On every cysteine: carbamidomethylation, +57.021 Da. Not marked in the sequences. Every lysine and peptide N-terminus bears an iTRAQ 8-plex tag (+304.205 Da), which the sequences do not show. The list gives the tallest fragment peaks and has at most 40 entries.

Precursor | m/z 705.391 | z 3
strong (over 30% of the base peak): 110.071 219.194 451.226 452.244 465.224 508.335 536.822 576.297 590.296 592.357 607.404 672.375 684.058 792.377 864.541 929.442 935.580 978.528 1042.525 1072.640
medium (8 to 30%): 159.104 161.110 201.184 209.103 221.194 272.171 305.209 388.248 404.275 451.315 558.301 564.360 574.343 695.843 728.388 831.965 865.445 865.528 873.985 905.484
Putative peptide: M(ox)S(-h2o)GVDHIHAGTVVGK (confidence 0.55); or M(ox)SGVD(-h2o)HIHAGTVVGK (confidence 0.30)
These differ only in where the modification sits.
Organism: Phaeodactylum tricornutum
Peak assignments (top candidate): 110.071 = imm H, 209.103 = internal-HA, 305.209 = tag ion, 451.315 = y(1), 452.244 = b(1), 465.224 = b(6)++, 508.335 = y(2), 536.822 = y(8)++, 590.296 = b(8)++, 607.404 = y(3), 684.058 = prec-CH4SO+++, 695.843 = b(11)-H2O++, 728.388 = b(5)-CH4SO, 792.377 = b(5), 831.965 = y(14)++, 864.541 = y(6), 865.445 = b(6)-CH4SO, 929.442 = b(6), 935.580 = y(7), 978.528 = b(7)-CH4SO, 1042.525 = b(7), 1072.640 = y(8)

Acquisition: Species of origin: Phaeodactylum tricornutum. Sample details: material: cells. Digestion protease: trypsin. MS used: LTQ Orbitrap Velos.